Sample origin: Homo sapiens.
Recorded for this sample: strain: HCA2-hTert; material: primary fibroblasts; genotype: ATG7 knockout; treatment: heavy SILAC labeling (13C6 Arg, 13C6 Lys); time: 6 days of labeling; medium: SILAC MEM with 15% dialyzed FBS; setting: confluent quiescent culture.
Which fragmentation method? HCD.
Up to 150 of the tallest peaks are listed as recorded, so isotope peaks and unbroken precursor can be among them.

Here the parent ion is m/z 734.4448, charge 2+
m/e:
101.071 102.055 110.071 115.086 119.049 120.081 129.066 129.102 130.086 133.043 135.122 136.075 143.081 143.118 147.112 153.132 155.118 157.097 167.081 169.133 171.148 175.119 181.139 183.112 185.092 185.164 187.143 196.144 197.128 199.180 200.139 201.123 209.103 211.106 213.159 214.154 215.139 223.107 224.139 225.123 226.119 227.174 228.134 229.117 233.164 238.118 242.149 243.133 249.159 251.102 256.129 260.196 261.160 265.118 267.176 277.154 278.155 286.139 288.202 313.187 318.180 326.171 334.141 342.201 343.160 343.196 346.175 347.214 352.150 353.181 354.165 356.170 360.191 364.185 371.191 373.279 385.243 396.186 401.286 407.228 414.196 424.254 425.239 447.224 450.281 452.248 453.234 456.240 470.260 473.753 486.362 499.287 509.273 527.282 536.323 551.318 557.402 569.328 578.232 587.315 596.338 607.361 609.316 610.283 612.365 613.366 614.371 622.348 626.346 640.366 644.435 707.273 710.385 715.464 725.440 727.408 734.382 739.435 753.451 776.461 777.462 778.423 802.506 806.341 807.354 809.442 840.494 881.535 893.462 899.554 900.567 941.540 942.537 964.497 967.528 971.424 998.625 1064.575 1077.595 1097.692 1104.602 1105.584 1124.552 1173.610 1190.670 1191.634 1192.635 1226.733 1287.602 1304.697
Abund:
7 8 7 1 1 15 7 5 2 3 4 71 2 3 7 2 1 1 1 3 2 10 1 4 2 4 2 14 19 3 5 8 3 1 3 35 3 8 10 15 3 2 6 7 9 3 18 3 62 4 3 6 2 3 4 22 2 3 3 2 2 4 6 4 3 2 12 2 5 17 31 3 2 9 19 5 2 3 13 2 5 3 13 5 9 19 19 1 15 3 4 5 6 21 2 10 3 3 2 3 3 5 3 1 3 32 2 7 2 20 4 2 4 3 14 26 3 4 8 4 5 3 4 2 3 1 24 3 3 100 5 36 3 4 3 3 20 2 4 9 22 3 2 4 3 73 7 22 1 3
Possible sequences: {"QIEVVPSASALIIK": "99%"}
Precursor error: +2.9 ppm; Backbone bonds with an ion: 12 of 13; Protein: Large ribosomal subunit protein uL11 (RPL12, P30050)
Peak labels: 101.071 is a1; 102.055 is immonium E; 129.102 is y1-H2O; 130.086 is y1-NH3; 147.112 is y1; 214.154 is a2; 224.139 is b2-H2O; 225.123 is b2-NH3; 238.118 is internal PSA-H2O; 242.149 is b2; 256.129 is internal PSA; 260.196 is y2; 342.201 is internal IEV; 343.160 is internal PSAS; 343.196 is a3; 353.181 is b3-H2O; 354.165 is b3-NH3; 371.191 is b3; 373.279 is y3; 385.243 is internal SALI; 414.196 is internal PSASA; 425.239 is internal EVVP; 450.281 is y9 2+; 452.248 is b4-H2O; 453.234 is b4-NH3; 470.260 is b4; 486.362 is y4; 527.282 is internal PSASAL; 551.318 is b5-H2O; 557.402 is y5; 569.328 is b5; 644.435 is y6; 715.464 is y7; 725.440 is prec-H2O 2+; 802.506 is y8; 881.535 is y9-H2O; 893.462 is b9-H2O; 899.554 is y9; 964.497 is b10-H2O; 998.625 is y10; 1077.595 is b11-H2O; 1097.692 is y11; 1190.670 is b12-H2O; 1226.733 is y12